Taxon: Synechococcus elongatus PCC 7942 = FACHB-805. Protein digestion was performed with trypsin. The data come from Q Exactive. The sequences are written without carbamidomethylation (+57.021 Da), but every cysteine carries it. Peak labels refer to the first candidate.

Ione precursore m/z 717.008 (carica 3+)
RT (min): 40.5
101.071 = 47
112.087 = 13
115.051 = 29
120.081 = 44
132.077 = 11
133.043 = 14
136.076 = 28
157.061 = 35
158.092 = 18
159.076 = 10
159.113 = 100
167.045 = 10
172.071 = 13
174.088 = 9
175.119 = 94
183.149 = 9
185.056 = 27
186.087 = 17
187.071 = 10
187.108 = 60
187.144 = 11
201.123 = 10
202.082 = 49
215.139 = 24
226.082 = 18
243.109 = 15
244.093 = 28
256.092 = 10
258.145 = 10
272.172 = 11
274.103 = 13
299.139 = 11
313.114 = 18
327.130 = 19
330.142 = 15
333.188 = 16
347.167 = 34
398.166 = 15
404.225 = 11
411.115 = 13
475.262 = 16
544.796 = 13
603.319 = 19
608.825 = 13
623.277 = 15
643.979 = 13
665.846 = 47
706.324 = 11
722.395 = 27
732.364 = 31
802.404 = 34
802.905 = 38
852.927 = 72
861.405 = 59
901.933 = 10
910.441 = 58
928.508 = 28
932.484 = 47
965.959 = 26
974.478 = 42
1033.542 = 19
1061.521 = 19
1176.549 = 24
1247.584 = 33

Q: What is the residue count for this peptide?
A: 18 residues long.

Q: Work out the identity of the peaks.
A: y1 +R at 175.119, y3 +GD at 347.167, y3^2+ at 174.088, y5 +FE at 623.277, y8 +PIV at 932.484, y9^2+ +R at 544.796, y10^2+ +Q at 608.825, y11^2+ +N at 665.846, y12^2+ +L at 722.395, y13^2+ +C at 802.404, y14^2+ +T at 852.927, y15^2+ +D at 910.441, y16^2+ +Q at 974.478, b2 +SN at 202.082, b3 +Q at 330.142, b15^2+ at 901.933, y1-NH3 at 158.092, y16-NH3^2+ at 965.959, b2-NH3 at 185.056, b3-NH3 at 313.114, internal-EG-CO at 159.076, internal-EG at 187.071, internal-NQ at 243.109, internal-QD at 244.093, imm. Q at 101.071, imm. R-NH3 at 112.087, imm. F at 120.081, imm. C(cam) at 133.043, y13^2+ iso1 at 802.905

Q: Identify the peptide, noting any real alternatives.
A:
1. SNQDTCLNQRPIVFEGDR (prob. 0.99)

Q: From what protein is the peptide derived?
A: DNA-directed RNA polymerase subunit beta (rpoB, Q31N17), residues 615 to 632 (other genes whose proteins hold it: 1).

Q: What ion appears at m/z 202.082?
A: The ion b2 accounts for m/z 202.082: the first 2 residues (SN), charge 1+.

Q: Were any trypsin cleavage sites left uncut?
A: Zero.

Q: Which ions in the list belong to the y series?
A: y1, y3, y5, y8, y9, y10, y11, y12, y13, y14, y15 and y16.